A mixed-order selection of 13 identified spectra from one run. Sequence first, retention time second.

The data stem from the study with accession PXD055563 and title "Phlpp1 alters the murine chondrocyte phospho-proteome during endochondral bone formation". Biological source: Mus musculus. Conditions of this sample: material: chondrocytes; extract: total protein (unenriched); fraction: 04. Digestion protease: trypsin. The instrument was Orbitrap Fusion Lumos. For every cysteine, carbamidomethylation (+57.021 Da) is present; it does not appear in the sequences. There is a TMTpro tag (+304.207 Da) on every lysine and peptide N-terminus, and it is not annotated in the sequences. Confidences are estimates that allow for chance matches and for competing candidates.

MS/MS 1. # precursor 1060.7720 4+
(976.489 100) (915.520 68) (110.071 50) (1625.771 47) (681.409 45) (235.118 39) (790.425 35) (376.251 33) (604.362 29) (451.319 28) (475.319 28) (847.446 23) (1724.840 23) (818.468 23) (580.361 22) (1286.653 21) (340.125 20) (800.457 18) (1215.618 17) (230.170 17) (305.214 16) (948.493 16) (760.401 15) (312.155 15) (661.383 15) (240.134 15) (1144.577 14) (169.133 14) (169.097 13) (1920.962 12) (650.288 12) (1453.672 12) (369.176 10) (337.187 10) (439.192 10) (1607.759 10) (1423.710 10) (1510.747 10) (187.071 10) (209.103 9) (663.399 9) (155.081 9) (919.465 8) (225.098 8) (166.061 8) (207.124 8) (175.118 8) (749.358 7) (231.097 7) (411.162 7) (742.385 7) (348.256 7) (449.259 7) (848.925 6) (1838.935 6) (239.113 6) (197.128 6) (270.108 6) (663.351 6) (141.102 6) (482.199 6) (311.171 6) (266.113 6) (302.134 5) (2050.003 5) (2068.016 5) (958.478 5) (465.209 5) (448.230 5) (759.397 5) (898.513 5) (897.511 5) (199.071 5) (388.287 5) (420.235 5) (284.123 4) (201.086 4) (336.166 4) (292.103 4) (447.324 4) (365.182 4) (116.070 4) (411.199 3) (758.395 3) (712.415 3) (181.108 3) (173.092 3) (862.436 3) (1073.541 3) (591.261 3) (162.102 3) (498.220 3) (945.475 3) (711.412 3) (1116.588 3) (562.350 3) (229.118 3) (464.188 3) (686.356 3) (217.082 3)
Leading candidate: AVEGEGEPAAAHSDVLTEVEGPVDTAEASSDPHTEK
P(correct): 99%
Fragment assignments:
mz,ion
976.489,b(7)
915.520,y(5)
110.071,H immonium
1625.771,b(14)
681.409,y(3)
235.118,internal PH
790.425,b(5)
376.251,b(1)
604.362,b(3)
451.319,y(1)
475.319,b(2)
847.446,b(6)
1724.840,b(15)
818.468,y(4)
580.361,y(2)
1286.653,b(11)
340.125,internal HSD
800.457,y(4)-H2O
1215.618,b(10)
305.214,intact tag
948.493,a(7)
312.155,internal PVD
661.383,b(4)
240.134,internal PAA
1144.577,b(9)
169.133,internal PV-CO
169.097,internal PA
1920.962,b(17)-H2O
369.176,internal EPAA
439.192,internal HSDV
1607.759,b(14)-H2O
1423.710,b(12)
1510.747,b(13)
187.071,internal EG
209.103,internal AH
663.399,y(3)-H2O
155.081,internal GP
919.465,b(16)^2
225.098,internal HS
207.124,internal PH-CO
231.097,internal TE
411.162,internal AHSD
348.256,a(1)
449.259,y(5)-H2O^2
239.113,internal HT
197.128,internal PV
141.102,internal PA-CO
311.171,internal PAAA
266.113,internal GEP-H2O
302.134,internal SDV
2050.003,b(18)-H2O
2068.016,b(18)
958.478,b(7)-H2O
465.209,internal PHTE
448.230,internal PAAAH
898.513,y(5)-H2O isotope
897.511,y(5)-H2O
199.071,internal DT-H2O
284.123,internal GEP
201.086,internal AE
336.166,internal PHT
447.324,a(2)
181.108,internal AH-CO
173.092,internal TA
1073.541,b(8)
1116.588,a(9)
562.350,y(2)-H2O
229.118,internal VE
217.082,internal DT
RT: 79.0 min

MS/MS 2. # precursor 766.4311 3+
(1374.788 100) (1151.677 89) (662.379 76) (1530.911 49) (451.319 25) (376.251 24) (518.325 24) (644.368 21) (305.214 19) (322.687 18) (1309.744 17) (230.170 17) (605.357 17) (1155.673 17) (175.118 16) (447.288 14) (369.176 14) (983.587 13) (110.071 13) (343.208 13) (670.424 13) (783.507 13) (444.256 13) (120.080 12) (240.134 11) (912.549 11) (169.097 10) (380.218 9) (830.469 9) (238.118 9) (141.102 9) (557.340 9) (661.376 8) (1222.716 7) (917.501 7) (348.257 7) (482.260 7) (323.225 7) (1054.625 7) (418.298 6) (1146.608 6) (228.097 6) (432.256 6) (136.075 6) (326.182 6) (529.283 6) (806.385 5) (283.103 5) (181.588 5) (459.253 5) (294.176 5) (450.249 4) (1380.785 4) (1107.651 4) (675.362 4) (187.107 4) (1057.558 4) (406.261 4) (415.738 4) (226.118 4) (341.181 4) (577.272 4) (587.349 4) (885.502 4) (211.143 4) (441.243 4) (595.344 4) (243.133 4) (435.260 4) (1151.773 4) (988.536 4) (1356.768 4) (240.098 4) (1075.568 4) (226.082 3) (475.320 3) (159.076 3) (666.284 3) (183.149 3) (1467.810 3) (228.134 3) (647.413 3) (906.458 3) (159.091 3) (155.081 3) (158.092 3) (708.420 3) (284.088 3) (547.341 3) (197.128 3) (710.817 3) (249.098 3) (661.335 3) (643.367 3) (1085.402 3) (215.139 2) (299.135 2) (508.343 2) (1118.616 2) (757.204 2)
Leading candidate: AAASGPASASAPAAEILLTPAR
P(correct): 99%
Fragment assignments:
mz,ion
1151.677,y(11)
662.379,b(5)
376.251,b(1)
518.325,b(3)
644.368,b(5)-H2O
305.214,intact tag
1309.744,y(13)
605.357,b(4)
175.118,y(1)
447.288,b(2)
369.176,internal PAAE
983.587,y(9)
343.208,y(3)
670.424,y(6)
783.507,y(7)
444.256,y(4)
240.134,internal APA
912.549,y(8)
169.097,internal PA
830.469,b(7)
141.102,internal PA-CO
557.340,y(5)
1222.716,y(12)
917.501,b(8)
348.257,a(1)
482.260,internal PAAEI
1054.625,y(10)
1146.608,b(11)
326.182,y(3)-NH3
1380.785,y(14)
1057.558,b(10)-H2O
226.118,internal GPA
587.349,b(4)-H2O
595.344,internal PAAEIL
243.133,internal EI
988.536,b(9)
1075.568,b(10)
159.076,internal AS
1467.810,y(15)
155.081,internal GP
158.092,y(1)-NH3
197.128,internal LT-H2O
215.139,internal LT
1118.616,a(11)
RT: 94.2 min

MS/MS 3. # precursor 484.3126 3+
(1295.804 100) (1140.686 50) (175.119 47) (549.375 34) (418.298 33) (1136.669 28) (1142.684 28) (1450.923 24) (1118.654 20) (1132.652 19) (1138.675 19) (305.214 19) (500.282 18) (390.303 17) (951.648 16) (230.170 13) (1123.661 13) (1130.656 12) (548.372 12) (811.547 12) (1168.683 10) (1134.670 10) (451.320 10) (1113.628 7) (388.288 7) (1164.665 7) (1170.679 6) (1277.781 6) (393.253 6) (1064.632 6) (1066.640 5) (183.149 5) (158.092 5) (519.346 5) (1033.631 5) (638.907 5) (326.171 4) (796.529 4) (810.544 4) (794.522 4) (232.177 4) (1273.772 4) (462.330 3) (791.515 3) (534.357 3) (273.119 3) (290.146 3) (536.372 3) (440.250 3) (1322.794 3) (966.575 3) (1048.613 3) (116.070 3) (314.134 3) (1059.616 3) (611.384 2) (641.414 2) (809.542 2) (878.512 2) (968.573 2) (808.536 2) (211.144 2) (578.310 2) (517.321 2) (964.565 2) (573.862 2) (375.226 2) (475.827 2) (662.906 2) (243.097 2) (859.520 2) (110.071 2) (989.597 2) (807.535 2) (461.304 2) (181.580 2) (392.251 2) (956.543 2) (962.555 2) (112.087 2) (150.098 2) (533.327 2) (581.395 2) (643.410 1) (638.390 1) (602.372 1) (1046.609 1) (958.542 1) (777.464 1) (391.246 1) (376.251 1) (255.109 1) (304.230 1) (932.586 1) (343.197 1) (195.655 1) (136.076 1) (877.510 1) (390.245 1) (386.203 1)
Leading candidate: ITKPLDR
P(correct): 98%
Fragment assignments:
mz,ion
175.119,y(1)
418.298,b(1)
1450.923,p
305.214,intact tag
500.282,y(4)
390.303,a(1)
951.648,b(3)
158.092,y(1)-NH3
519.346,b(2)
1033.631,y(6)
638.907,b(6)^2
326.171,internal PLD
273.119,y(2)-NH3
290.146,y(2)
517.321,y(6)^2
112.087,R-NH3 immonium
581.395,b(5)^2
932.586,y(5)
386.203,y(3)-NH3
RT: 57.2 min

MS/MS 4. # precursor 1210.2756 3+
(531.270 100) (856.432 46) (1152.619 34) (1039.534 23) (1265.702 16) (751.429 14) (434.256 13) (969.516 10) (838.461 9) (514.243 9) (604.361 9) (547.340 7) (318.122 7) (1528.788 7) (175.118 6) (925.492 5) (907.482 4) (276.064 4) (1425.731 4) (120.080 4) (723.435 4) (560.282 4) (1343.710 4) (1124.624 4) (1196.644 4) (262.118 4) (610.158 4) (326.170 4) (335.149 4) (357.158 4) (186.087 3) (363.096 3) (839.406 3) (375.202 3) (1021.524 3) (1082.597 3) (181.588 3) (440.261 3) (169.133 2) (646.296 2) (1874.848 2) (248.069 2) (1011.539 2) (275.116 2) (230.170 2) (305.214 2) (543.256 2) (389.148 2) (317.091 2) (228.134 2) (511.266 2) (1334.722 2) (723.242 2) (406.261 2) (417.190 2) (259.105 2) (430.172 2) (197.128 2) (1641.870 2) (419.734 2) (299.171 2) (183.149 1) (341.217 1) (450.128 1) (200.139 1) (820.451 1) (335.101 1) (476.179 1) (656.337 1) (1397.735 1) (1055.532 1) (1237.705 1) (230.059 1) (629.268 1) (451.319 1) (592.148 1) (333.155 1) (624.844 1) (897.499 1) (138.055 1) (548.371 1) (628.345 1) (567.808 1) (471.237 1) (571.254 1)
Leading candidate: ELGFSSNLLCSSCDLLGQFNLLPLDPVCR
P(correct): 99%
Fragment assignments:
mz,ion
531.270,y(4)
856.432,y(7)
1152.619,b(8)
1039.534,b(7)
1265.702,b(9)
751.429,b(4)
434.256,b(1)
969.516,y(8)
838.461,b(5)
514.243,y(4)-NH3
604.361,b(3)
547.340,b(2)
318.122,y(2)-NH3
1528.788,y(13)
175.118,y(1)
925.492,b(6)
907.482,b(6)-H2O
276.064,internal CD
1425.731,b(10)
120.080,F immonium
723.435,a(4)
1343.710,y(11)
1124.624,a(8)
1196.644,y(10)
262.118,internal FN
326.170,internal PLD
335.149,y(2)
357.158,internal PVC
186.087,internal GQ
363.096,internal SCD
839.406,y(7)-NH3
375.202,internal FNL
1021.524,b(7)-H2O
1082.597,y(9)
169.133,internal PV-CO
646.296,y(5)
1874.848,b(14)
248.069,internal CS
1011.539,a(7)
305.214,intact tag
389.148,internal CDL
317.091,internal CSS-H2O
228.134,internal NL
406.261,a(1)
417.190,y(3)-NH3
197.128,internal PV
1641.870,y(14)
299.171,internal LGQ
341.217,internal NLL
450.128,internal SSCD
200.139,internal NL-CO
820.451,b(5)-H2O
335.101,internal CSS
476.179,internal SCDL
1397.735,a(10)
1237.705,a(9)
230.059,internal CS-H2O
629.268,y(5)-NH3
333.155,internal GQF
897.499,a(6)
RT: 132.4 min

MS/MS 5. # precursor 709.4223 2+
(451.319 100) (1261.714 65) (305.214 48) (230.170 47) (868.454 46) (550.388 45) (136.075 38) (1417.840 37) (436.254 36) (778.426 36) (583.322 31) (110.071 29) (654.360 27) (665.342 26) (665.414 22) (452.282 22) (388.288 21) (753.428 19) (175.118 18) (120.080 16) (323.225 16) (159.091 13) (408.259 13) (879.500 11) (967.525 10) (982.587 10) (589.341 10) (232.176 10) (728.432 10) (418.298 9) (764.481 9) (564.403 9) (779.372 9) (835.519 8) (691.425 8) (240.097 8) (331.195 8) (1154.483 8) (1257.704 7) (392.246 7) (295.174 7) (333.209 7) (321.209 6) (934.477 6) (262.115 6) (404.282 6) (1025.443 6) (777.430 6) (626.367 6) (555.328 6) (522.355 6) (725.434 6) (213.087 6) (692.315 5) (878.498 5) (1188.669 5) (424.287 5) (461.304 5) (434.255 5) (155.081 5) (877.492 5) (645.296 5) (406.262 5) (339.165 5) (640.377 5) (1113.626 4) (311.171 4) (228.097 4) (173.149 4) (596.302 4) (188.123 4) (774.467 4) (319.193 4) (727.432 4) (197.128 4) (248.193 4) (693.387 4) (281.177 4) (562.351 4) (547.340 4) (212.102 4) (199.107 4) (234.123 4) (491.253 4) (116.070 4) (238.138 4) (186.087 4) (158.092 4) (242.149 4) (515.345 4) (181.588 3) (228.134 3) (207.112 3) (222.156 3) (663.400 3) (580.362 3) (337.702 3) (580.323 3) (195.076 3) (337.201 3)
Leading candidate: MFAVDVK
P(correct): 99%
Fragment assignments:
mz,ion
451.319,y(1)
305.214,intact tag
868.454,b(5)
550.388,y(2)
1417.840,p
436.254,b(1)
583.322,b(2)
654.360,b(3)
665.414,y(3)
753.428,b(4)
120.080,F immonium
408.259,a(1)
967.525,b(6)
982.587,y(6)
764.481,y(4)
835.519,y(5)
626.367,a(3)
555.328,a(2)
725.434,a(4)
RT: 90.4 min

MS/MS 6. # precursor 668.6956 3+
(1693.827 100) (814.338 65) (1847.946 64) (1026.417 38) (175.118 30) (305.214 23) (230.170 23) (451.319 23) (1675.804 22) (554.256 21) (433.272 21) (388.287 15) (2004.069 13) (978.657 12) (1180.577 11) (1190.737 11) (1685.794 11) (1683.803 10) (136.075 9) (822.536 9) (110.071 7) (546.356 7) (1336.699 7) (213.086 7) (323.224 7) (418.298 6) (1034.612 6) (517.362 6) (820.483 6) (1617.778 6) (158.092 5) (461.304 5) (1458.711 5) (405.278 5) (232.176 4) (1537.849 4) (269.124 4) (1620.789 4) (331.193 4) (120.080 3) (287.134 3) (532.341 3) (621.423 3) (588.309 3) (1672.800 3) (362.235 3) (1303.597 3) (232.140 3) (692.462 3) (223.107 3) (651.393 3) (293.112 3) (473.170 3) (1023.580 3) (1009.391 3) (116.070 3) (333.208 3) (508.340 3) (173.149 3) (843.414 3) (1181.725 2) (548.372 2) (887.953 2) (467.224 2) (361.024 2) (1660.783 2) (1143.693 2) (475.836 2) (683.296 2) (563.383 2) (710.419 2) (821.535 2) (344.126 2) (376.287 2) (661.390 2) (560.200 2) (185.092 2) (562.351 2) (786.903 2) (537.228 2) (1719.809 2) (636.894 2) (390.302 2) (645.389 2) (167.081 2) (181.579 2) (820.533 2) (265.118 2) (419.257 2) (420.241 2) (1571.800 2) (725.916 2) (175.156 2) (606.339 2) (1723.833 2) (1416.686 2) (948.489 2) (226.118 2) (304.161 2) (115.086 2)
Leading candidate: QIKPDMESYER
P(correct): 99%
Fragment assignments:
mz,ion
814.338,y(6)
1026.417,y(8)
175.118,y(1)
305.214,intact tag
554.256,y(4)
433.272,b(1)
2004.069,p
978.657,b(3)
1190.737,b(5)
136.075,Y immonium
546.356,b(2)
158.092,y(1)-NH3
1458.711,y(9)
405.278,a(1)
1537.849,b(8)
287.134,y(2)-NH3
473.170,internal PDME
1009.391,y(8)-NH3
467.224,y(3)
683.296,y(5)
344.126,internal PDM
661.390,b(6)^2
560.200,internal PDMES
537.228,y(4)-NH3
645.389,internal KPD
1571.800,y(10)
725.916,b(7)^2
304.161,y(2)
RT: 61.4 min

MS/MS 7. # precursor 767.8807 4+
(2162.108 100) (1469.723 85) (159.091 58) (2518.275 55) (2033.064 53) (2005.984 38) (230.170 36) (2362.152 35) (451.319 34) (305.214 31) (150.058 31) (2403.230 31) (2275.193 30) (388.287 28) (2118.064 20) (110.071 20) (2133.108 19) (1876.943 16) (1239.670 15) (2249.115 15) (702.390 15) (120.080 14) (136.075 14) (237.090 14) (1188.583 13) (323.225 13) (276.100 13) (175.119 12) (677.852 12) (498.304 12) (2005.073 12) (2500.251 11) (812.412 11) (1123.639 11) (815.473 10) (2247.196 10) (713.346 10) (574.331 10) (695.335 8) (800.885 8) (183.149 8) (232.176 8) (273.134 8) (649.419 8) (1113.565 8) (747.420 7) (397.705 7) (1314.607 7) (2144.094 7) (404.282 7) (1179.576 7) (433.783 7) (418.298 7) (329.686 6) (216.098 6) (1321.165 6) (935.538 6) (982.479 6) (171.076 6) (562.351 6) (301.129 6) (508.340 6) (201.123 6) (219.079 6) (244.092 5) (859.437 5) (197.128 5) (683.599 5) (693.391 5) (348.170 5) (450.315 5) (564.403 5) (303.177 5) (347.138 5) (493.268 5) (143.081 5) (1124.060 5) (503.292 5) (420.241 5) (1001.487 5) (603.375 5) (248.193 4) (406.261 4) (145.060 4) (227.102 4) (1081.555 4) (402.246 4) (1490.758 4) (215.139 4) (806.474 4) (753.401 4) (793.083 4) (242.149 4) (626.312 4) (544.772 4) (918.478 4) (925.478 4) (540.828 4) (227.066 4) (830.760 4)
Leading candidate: KEEEDDDMKELENWAGSM
P(correct): 99%
Fragment assignments:
mz,ion
2162.108,b(10)
1469.723,b(7)
159.091,W immonium
2518.275,b(13)
2033.064,b(9)
305.214,intact tag
150.058,y(1)
2275.193,b(11)
1239.670,b(5)
237.090,y(2)
276.100,y(3)-H2O
677.852,b(6)^2
498.304,b(3)^2
2005.073,a(9)
2500.251,b(13)-H2O
2247.196,a(11)
800.885,b(8)^2
273.134,internal NW-CO
2144.094,b(10)-H2O
433.783,b(2)^2
216.098,internal AGS
562.351,internal KE
301.129,internal NW
219.079,y(2)-H2O
244.092,internal EN
693.391,internal MKE
347.138,y(4)-H2O
145.060,internal GS
1081.555,b(10)^2
806.474,internal MKEL
RT: 102.1 min

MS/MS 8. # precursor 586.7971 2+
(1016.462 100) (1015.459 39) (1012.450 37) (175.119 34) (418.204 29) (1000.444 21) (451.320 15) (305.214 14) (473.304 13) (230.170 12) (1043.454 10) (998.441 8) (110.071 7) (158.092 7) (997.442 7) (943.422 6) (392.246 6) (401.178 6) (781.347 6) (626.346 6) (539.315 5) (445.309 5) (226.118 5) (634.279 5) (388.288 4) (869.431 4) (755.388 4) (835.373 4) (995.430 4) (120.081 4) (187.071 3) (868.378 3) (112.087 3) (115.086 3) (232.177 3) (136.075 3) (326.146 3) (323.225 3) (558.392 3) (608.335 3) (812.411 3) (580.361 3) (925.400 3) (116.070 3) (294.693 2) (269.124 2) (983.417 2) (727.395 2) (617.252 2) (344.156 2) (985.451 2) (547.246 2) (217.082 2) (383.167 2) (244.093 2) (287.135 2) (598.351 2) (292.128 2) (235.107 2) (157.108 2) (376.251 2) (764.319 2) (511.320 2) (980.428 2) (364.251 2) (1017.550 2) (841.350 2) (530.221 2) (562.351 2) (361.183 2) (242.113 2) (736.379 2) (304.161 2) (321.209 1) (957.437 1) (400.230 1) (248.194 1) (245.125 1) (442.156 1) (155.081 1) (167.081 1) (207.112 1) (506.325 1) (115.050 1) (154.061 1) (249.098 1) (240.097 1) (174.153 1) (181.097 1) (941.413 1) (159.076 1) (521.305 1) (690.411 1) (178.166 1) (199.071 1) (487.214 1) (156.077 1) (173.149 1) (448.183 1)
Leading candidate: SFSEGGER
P(correct): 99%
Fragment assignments:
mz,ion
175.119,y(1)
418.204,y(4)
305.214,intact tag
158.092,y(1)-NH3
392.246,b(1)
401.178,y(4)-NH3
781.347,y(7)
626.346,b(3)
539.315,b(2)
634.279,y(6)
869.431,b(6)
755.388,b(4)
120.081,F immonium
112.087,R-NH3 immonium
608.335,b(3)-H2O
812.411,b(5)
727.395,a(4)
617.252,y(6)-NH3
344.156,y(3)-NH3
547.246,y(5)
244.093,internal EGG
287.135,y(2)-NH3
598.351,a(3)
157.108,y(1)-H2O
764.319,y(7)-NH3
511.320,a(2)
364.251,a(1)
530.221,y(5)-NH3
361.183,y(3)
304.161,y(2)
521.305,b(2)-H2O
RT: 36.5 min

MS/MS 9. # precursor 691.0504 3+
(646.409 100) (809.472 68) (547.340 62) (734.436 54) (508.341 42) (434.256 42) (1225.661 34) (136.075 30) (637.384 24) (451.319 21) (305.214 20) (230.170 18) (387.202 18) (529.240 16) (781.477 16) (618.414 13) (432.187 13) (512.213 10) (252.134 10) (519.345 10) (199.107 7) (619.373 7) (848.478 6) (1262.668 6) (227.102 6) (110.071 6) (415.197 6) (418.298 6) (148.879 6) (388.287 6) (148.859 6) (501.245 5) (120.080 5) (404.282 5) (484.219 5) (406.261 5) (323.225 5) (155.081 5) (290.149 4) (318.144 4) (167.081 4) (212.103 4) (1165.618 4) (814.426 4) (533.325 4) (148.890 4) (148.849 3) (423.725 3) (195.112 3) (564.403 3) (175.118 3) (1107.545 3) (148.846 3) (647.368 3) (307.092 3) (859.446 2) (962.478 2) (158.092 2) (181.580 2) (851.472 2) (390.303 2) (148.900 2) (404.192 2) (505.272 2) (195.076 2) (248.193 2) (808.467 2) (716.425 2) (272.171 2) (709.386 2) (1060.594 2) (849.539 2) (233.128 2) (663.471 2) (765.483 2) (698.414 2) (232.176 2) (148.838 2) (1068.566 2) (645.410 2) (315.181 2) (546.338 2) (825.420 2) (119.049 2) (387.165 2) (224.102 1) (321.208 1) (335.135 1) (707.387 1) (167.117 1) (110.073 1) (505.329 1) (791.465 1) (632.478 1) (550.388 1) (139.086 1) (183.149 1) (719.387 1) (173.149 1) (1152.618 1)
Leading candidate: ELVYPPGYNPEGK
P(correct): 99%
Fragment assignments:
mz,ion
646.409,b(3)
809.472,b(4)
547.340,b(2)
734.436,y(4)
508.341,y(2)
434.256,b(1)
136.075,Y immonium
637.384,y(3)
451.319,y(1)
305.214,intact tag
529.240,internal PPGYN
781.477,a(4)
618.414,a(3)
432.187,internal PGYN
252.134,internal PPG
519.345,a(2)
199.107,internal PE-CO
619.373,y(3)-H2O
848.478,y(5)
1262.668,y(9)
227.102,internal PE
415.197,internal YPPG
406.261,a(1)
155.081,internal PG
318.144,internal PGY
212.103,internal NP
1165.618,y(8)
195.112,internal PP
716.425,y(4)-H2O
1060.594,b(7)
1068.566,y(7)
335.135,internal GYN
167.117,internal PP-CO
791.465,b(4)-H2O
RT: 82.5 min

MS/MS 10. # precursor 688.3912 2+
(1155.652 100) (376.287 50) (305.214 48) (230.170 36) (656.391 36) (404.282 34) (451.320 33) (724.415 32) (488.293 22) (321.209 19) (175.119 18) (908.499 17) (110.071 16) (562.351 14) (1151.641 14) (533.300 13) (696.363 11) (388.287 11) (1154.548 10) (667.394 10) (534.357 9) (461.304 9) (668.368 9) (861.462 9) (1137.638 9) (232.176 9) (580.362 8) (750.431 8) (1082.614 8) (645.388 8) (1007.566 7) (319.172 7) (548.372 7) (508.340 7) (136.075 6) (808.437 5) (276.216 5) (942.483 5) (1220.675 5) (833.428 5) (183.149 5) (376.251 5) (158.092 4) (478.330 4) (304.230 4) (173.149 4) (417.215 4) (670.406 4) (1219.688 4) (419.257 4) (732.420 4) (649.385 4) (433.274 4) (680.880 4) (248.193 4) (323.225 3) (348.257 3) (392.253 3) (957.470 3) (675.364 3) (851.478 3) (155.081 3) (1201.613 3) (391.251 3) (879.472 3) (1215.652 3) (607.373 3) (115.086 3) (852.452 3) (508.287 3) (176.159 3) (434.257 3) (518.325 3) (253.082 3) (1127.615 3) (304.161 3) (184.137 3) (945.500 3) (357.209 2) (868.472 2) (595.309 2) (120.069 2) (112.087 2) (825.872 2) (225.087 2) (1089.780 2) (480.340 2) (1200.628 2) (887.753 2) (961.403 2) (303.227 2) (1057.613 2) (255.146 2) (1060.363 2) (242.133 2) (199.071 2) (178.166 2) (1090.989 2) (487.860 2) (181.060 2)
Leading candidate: VGTM(+15.99)SEK
P(correct): 95%
Fragment assignments:
mz,ion
376.287,a(1)
305.214,intact tag
656.391,p-CH4SO^2
404.282,b(1)
451.320,y(1)
908.499,y(6)-CH4SO
562.351,b(3)
667.394,y(3)
534.357,a(3)
461.304,b(2)
861.462,b(6)-CH4SO
580.362,y(2)
750.431,y(4)-CH4SO
645.388,b(4)-CH4SO
732.420,b(5)-CH4SO
649.385,y(3)-H2O
851.478,y(5)-CH4SO
RT: 41.2 min

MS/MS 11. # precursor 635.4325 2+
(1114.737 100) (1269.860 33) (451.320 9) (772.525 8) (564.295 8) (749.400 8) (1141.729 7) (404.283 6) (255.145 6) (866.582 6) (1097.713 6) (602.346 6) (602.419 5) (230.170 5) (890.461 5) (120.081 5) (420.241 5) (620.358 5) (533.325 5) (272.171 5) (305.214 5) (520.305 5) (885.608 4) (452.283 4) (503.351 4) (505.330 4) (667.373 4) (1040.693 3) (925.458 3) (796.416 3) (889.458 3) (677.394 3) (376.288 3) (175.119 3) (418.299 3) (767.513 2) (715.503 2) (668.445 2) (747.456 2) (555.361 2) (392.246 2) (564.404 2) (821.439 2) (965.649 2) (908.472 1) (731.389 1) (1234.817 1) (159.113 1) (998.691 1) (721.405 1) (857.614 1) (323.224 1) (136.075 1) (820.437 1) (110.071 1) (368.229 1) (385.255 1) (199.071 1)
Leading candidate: VVVLGLLPR
P(correct): 99%
Fragment assignments:
mz,ion
1269.860,p
772.525,b(5)
404.283,b(1)
255.145,y(2)-NH3
866.582,y(8)
602.419,b(3)
272.171,y(2)
305.214,intact tag
885.608,b(6)
503.351,b(2)
376.288,a(1)
175.119,y(1)
767.513,y(7)
715.503,b(4)
668.445,y(6)
555.361,y(5)
998.691,b(7)
857.614,a(6)
368.229,y(3)-NH3
385.255,y(3)
RT: 111.0 min

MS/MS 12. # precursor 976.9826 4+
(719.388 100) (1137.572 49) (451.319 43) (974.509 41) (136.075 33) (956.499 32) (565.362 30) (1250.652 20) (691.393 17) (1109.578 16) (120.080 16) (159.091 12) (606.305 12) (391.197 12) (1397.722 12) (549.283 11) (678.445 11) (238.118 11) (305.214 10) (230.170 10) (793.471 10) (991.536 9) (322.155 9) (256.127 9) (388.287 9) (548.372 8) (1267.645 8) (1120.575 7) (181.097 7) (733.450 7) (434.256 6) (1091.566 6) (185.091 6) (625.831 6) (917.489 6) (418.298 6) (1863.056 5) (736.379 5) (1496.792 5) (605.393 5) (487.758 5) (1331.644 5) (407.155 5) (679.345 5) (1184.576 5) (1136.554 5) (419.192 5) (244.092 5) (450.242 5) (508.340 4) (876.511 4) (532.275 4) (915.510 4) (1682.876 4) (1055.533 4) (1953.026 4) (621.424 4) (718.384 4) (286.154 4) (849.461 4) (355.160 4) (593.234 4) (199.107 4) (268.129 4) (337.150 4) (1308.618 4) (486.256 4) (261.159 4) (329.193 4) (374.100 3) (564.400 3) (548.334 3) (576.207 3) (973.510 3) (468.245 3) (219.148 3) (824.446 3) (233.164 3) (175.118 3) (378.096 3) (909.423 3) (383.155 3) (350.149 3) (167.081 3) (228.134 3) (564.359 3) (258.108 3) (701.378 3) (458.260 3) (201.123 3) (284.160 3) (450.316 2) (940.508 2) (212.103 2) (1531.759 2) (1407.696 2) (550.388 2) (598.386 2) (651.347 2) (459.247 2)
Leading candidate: EDGLPTGYLFVWYQDPSTSLFEDM(+15.99)DLNK
P(correct): 99%
Fragment assignments:
mz,ion
719.388,b(4)
1137.572,b(8)
451.319,y(1)
974.509,b(7)
136.075,Y immonium
956.499,b(7)-H2O
565.362,y(2)
1250.652,b(9)
691.393,a(4)
1109.578,a(8)
120.080,F immonium
159.091,W immonium
606.305,b(3)
1397.722,b(10)
549.283,b(2)
678.445,y(3)
238.118,internal PTG-H2O
305.214,intact tag
793.471,y(4)
991.536,y(6)-CH4SO
322.155,internal WY-CO
256.127,internal PTG
1267.645,y(8)-CH4SO
1120.575,y(7)-CH4SO
181.097,internal PT-H2O
434.256,b(1)
185.091,internal PS
917.489,b(6)
1496.792,b(11)
1331.644,y(8)
407.155,internal YQD
679.345,internal PTGYLF
1184.576,y(7)
419.192,internal PTGY
244.092,internal QD
876.511,y(5)-CH4SO
532.275,internal PTGYL
1682.876,b(12)
1055.533,y(6)
286.154,internal VW
593.234,internal WYQD
199.107,internal PT
486.256,internal PSTSL
261.159,internal LF
548.334,y(2)-NH3
233.164,internal LF-CO
378.096,internal DM(+15.99)D
350.149,internal WY
167.081,internal PS-H2O
228.134,internal LN
701.378,b(4)-H2O
201.123,internal SL
940.508,y(5)
1531.759,y(10)
RT: 127.8 min

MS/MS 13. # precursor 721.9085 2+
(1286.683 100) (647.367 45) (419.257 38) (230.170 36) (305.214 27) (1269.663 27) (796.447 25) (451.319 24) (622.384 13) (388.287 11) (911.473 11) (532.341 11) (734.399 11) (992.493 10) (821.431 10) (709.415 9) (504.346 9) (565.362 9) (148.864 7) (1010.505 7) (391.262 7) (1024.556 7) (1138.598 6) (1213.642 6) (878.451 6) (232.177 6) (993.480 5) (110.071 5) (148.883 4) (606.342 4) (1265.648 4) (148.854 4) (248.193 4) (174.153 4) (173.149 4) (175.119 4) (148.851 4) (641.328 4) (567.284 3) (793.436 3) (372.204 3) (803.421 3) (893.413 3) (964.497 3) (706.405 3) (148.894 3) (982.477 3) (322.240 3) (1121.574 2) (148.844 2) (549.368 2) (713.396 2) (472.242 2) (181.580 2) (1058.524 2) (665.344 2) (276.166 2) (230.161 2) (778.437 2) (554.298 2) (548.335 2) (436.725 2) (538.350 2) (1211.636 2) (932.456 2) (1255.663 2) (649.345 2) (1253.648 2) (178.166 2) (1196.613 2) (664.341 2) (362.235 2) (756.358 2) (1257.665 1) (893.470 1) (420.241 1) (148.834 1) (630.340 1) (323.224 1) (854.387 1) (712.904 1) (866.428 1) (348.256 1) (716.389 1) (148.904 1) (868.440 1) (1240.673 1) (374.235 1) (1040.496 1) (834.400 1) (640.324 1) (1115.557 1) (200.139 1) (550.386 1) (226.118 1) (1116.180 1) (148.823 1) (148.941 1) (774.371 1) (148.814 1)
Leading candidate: NLDSSGNK
P(correct): 99%
Fragment assignments:
mz,ion
647.367,b(3)
419.257,b(1)
305.214,intact tag
796.447,y(5)
451.319,y(1)
622.384,y(3)
911.473,y(6)
532.341,b(2)
734.399,b(4)
992.493,b(7)
821.431,b(5)
709.415,y(4)
504.346,a(2)
565.362,y(2)
391.262,a(1)
1024.556,y(7)
878.451,b(6)
793.436,a(5)
803.421,b(5)-H2O
964.497,a(7)
706.405,a(4)
713.396,p-NH3^2
778.437,y(5)-H2O
548.335,y(2)-NH3
893.470,y(6)-H2O
630.340,b(3)-NH3
712.904,p-H2O^2
716.389,b(4)-H2O
RT: 42.5 min